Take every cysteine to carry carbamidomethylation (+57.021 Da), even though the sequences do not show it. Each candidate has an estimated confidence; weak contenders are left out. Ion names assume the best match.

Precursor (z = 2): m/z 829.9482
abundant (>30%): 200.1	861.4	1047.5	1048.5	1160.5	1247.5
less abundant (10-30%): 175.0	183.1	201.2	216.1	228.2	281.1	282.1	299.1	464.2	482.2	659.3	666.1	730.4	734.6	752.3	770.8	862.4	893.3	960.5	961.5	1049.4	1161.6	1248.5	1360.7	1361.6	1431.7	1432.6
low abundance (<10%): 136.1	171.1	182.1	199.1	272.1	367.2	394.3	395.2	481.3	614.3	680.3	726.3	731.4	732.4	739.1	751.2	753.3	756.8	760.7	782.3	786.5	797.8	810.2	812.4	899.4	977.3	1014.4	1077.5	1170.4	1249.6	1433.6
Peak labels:
175.0: y1
659.3: y5
730.4: y6
861.4: y7
960.5: y8
1047.5: y9
1160.5: y10
1247.5: y11
1360.7: y12
1431.7: y13
228.2: b2
299.1: b3
756.8: y14-H2O^2+
281.1: b3-H2O
394.3: b4-H2O
481.3: b5-H2O
482.2: b5-NH3
200.1: a2
731.4: y6 M+1
862.4: y7 M+1
1048.5: y9 M+1
1161.6: y10 M+1
1248.5: y11 M+1
1361.6: y12 M+1
1432.6: y13 M+1
Interpretation: QVALSISVMANQLER
Confidence: confident
Alternative assignments: none
Mods: none; Mass error: -0.2 ppm; Backbone bonds with an ion: 10 of 14; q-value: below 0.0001; From protein: von Willebrand factor, type A (Tery_1244, Q116I2); Location: 24-38; Observed mass: 1657.882 Da

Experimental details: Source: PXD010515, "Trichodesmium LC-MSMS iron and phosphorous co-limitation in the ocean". The sample was sourced from Trichodesmium erythraeum IMS101. Conditions of this sample: strain: IMS101. The peptides result from digestion with trypsin. Analysis was carried out on Orbitrap Fusion. MS2 resolution: low (0.5 m/z tolerance).